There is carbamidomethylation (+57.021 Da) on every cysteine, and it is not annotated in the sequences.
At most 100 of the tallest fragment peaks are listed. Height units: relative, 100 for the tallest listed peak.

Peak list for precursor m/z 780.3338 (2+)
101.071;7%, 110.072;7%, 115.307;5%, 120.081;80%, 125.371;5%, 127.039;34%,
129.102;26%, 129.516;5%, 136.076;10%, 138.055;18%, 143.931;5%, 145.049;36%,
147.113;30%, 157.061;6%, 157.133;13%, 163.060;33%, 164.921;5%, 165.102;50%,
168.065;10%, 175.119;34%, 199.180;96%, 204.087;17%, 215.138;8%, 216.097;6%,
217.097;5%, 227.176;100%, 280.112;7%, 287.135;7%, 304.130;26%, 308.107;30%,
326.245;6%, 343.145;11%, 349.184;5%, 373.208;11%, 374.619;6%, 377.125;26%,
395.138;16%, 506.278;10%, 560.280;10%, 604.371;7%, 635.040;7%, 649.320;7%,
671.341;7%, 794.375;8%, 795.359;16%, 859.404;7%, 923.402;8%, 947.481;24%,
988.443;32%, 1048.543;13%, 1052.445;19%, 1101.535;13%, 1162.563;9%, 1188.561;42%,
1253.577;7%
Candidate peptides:
1. FCSIEEQCAM[+15.9949]LR (almost certain)
Modifications: oxidation on M10; Molecular formula: C63H102N18O22S3; Monoisotopic mass: 1558.6578 Da; Precursor mass error: -3.1 ppm; Intensity explained: 29%; Bond coverage: 7 of 11; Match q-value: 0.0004; Source protein: Inosine-5'-monophosphate dehydrogenase (Tb05.1P6.110, Q57ZS7); Stretches of unproven order: F1-C2, Q7-C8, A9-L11
Fragment assignments: 175.119 is y1+, 506.278 is y4+, 794.375 is y6+, 923.402 is y7+, 1052.445 is y8+, 308.107 is b2+, 395.138 is b3+, 859.404 is y7-CH4SO+, 1101.535 is y9-CH4SO+, 1188.561 is y10-CH4SO+, 377.125 is b3-H2O+, 280.112 is a2+, 101.071 is immonium Q, 120.081 is immonium F

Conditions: Material from Trypanosoma brucei was analysed. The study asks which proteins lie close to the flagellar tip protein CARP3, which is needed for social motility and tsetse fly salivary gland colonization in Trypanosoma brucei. Sample details: material: cells; time: bloodstream form. For digestion, trypsin was used. Acquired on Q Exactive. Note that fragments of known charge are reported as if singly charged.